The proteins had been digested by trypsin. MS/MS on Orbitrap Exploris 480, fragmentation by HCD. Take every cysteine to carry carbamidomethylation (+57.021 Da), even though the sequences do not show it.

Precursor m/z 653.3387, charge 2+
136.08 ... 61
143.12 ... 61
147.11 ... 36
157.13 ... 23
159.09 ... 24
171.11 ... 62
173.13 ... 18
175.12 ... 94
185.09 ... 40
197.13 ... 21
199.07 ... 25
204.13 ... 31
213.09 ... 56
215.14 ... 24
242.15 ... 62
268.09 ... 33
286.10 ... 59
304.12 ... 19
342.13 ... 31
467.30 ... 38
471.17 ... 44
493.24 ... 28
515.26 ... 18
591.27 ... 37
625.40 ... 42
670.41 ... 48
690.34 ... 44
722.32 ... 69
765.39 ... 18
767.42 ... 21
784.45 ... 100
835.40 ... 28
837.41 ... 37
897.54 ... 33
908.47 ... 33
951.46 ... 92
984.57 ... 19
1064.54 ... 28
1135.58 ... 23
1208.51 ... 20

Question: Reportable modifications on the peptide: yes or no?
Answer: No reportable modification.

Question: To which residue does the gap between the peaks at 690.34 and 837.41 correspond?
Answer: A residue mass of 147.07, that of phenylalanine (F), matches the observed gap of 147.07.

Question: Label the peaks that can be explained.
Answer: 175.12 is y1, 591.27 is y5, 690.34 is y6, 837.41 is y7, 951.46 is y8, 1064.54 is y9, 1135.58 is y10, 171.11 is b2, 242.15 is b3, 143.12 is a2

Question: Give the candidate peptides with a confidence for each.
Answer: GIAINFVTEADR
ID confidence: fairly confident, 90%

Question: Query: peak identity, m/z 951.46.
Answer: m/z 951.46 corresponds to y8, i.e. the last 8 residues (NFVTEADR), charge 1+.

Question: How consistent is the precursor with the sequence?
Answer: m/z (calc) = 653.3435; error = -7.4 ppm.